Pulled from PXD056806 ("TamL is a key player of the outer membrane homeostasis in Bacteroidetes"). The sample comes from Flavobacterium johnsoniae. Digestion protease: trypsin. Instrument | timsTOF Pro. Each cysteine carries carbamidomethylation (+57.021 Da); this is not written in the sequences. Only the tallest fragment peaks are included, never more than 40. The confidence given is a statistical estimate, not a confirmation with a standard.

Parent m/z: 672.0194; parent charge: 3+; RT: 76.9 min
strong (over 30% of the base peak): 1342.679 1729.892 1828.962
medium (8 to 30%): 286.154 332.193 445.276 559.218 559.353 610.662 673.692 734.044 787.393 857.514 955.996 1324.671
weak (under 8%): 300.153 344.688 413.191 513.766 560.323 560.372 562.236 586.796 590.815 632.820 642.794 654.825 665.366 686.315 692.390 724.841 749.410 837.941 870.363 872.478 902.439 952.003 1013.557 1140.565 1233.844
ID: NAVGVFDVSHMGEILIQGK
ID confidence: 90%
Alternative assignments: none
Error: +0.5 ppm; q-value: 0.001; Species: Flavobacterium johnsoniae; Neutral mass: 2013.036 Da; Residues the ladder does not order: N1-A2, G4-M11, G12-L15, Q17-K19
Ion assignments:
300.153,int. GEI
332.193,y3
445.276,y4
686.315,b7-NH3
857.514,y8
1729.892,y16
1828.962,y17